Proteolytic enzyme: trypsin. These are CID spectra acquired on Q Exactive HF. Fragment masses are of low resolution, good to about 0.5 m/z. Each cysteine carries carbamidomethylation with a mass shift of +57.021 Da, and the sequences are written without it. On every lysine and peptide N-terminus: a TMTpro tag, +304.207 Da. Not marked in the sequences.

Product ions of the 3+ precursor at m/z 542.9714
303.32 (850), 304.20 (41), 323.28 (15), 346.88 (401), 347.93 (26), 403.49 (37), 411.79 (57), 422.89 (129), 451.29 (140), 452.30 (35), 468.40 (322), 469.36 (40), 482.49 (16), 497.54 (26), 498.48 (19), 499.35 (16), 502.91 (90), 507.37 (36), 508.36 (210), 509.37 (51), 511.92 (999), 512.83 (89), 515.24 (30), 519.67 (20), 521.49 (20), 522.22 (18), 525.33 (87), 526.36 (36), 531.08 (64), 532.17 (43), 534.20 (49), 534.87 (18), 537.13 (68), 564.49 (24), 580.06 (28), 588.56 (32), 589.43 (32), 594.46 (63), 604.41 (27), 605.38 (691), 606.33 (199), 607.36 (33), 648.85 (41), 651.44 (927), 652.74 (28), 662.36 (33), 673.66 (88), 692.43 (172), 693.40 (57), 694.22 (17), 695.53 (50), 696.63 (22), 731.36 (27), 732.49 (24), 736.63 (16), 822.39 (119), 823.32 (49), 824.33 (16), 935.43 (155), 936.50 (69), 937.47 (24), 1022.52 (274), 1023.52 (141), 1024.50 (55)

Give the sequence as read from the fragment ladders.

In neutral form, the 3+ precursor at m/z 542.9714 has a mass of 1625.892 Da.

From a start of water plus a proton (19.018), the y ions read from the C-terminal end:
y1 451.29: +432.27 = K(+304.21)
y2 508.36: +57.07 = G
y3 605.38: +97.02 = P
y4 692.43: +87.05 = S
Gap between the last y ion and the whole peptide (MH+): 934.47 = a gap, left open

The b series goes from the N-terminus, and its starting value is a proton (1.007):
b? 662.36: +661.35 = a gap, left open
b? 822.39: +160.03 = C(+57.02)
b? 935.43: +113.04 = L/I
b? 1022.52: +87.09 = S
Delta mass, final b ion to full peptide (MH+ minus water): 586.37 = a gap, left open

These singly charged ions give only part of the sequence: <gap 661.35>CLSPGK. Mass does not tell L from I, so L stands for either.

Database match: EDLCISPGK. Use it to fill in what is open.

- [TMTpro]-EDL: calculated 661.361, observed 661.35
Total: 1625.894 Da calculated, 1625.892 Da from the precursor.

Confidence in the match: 0.99
Ions assigned: y(3)++ 303.32 | y(4)++ 346.88 | b(4)++ 411.79 | y(1) 451.29 | y(1) iso1 452.30 | b(5)++ 468.40 | b(6)-H2O++ 502.91 | y(2) 508.36 | y(2) iso1 509.37 | b(6)++ 511.92 | y(3) 605.38 | y(3) iso1 606.33 | b(3) 662.36 | y(4) 692.43 | y(4) iso1 693.40 | b(4) 822.39 | b(4) iso1 823.32 | b(5) 935.43 | b(5) iso1 936.50 | b(6) 1022.52 | b(6) iso1 1023.52